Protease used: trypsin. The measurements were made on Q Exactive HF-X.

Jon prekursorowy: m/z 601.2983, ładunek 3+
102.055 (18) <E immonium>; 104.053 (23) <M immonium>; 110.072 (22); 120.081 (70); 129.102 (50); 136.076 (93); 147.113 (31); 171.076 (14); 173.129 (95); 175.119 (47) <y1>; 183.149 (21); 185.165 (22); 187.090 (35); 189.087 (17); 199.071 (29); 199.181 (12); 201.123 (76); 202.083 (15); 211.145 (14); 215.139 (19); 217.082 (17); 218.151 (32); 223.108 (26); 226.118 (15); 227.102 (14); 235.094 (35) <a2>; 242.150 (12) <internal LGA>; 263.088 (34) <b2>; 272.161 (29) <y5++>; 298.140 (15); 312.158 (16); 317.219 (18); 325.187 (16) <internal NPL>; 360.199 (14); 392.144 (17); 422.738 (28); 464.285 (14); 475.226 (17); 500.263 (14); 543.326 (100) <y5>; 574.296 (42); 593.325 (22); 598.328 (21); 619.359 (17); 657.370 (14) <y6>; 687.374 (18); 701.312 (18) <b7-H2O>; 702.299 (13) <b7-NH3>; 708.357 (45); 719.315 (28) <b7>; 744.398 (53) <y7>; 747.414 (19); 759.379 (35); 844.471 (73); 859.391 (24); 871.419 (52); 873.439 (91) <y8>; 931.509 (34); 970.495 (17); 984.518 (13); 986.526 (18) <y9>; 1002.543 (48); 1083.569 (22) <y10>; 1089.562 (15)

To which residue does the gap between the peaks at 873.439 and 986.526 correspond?
The residue mass of leucine or isoleucine (L/I) is 113.084, which matches the gap of 113.087.

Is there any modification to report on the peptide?
The answer is no.

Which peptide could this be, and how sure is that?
{"MMLGATNPLESNPGTIR": 0.90}

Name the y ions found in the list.
y1, y5, y6, y7, y8, y9 and y10.

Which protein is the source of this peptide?
Nucleoside diphosphate kinase (DPMN_116739, A0A9D4KPC5, Dreissena polymorpha), residues 91 to 107.

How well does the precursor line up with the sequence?
By calculation the m/z is 601.3027, which means an error of -7.3 ppm.

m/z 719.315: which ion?
At m/z 719.315 the ion is b7, which denotes the first 7 residues (MMLGATN), charge 1+.